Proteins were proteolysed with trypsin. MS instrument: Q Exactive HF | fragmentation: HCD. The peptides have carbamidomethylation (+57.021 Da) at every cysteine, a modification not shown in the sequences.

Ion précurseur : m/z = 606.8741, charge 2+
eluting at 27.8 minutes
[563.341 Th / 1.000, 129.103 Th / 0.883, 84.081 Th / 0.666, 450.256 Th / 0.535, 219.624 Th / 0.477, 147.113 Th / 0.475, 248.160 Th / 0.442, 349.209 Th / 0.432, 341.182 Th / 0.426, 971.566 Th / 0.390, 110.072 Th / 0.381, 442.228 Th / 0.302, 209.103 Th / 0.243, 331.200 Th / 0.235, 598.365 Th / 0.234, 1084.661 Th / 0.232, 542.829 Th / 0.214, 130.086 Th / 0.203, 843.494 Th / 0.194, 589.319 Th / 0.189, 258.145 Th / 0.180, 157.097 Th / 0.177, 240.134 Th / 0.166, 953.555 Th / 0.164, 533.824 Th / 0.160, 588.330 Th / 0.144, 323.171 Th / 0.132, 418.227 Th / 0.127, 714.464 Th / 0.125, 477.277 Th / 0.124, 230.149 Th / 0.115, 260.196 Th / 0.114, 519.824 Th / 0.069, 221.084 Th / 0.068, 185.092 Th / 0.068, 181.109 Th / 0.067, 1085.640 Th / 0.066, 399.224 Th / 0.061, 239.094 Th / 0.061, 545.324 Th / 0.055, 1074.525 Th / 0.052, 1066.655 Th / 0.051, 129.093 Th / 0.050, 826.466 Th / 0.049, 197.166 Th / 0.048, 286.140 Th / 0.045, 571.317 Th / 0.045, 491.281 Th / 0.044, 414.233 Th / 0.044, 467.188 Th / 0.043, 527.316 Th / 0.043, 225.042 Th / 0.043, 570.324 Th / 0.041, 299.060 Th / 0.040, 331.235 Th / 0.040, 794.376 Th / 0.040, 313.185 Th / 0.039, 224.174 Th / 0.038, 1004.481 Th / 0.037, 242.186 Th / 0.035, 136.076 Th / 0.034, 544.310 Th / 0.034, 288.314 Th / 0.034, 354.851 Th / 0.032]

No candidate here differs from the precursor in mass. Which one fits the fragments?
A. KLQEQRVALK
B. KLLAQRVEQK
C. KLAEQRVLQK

It's A: KLQEQRVALK.

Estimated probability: 0.99
What each peak is:
84.081,Imm-K-17
129.103,y1-18
130.086,y1-17
147.113,y1
224.174,b2-18
242.186,b2
260.196,y2
331.235,y3
477.277,b8^2
533.824,b9^2
542.829,y9^2
598.365,p-17^2
714.464,y6
953.555,b8
971.566,y8
1066.655,b9
1084.661,y9